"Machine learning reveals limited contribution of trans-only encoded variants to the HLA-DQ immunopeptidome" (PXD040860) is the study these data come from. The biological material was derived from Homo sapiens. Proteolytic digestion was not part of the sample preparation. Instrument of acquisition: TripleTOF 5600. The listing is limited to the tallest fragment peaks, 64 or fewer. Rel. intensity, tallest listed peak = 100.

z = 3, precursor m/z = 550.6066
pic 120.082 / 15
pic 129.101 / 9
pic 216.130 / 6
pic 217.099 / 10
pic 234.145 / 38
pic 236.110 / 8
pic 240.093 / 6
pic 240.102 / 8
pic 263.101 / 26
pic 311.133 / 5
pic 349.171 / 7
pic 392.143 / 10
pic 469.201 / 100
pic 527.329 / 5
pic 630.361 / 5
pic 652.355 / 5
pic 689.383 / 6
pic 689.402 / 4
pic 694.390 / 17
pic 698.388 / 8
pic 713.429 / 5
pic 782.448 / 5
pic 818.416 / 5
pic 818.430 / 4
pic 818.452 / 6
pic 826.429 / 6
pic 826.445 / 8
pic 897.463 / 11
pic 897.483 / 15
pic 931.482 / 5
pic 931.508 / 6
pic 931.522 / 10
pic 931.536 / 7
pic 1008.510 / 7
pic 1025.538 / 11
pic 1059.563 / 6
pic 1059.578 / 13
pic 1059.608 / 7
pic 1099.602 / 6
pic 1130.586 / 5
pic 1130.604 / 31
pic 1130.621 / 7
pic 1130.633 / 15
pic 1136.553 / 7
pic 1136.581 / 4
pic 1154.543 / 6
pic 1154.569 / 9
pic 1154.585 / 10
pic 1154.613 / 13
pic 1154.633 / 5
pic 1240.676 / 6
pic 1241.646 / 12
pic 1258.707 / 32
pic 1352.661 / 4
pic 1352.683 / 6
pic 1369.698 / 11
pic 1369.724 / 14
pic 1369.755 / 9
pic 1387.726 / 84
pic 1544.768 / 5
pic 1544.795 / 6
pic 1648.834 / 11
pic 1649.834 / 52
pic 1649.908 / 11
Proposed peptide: DFEQAQLERIADSK
Est. probability: 0.99
Close rivals: none close
Calculated monoisotopic mass: 1648.8057 Da | Mass error: -4.7 ppm | Protein: Anthrax toxin receptor 2 (ANTXR2, P58335)
Fragment matches: 120.082 -> imm. F | 129.101 -> y1-H2O | 216.130 -> y2-H2O | 234.145 -> y2 | 263.101 -> b2 | 349.171 -> y3 | 392.143 -> b3 | 689.402 -> y6 | 818.430 -> y7 | 931.522 -> y8 | 1059.578 -> y9 | 1130.621 -> y10 | 1240.676 -> y11-H2O | 1241.646 -> y11-NH3 | 1369.698 -> y12-H2O | 1387.726 -> y12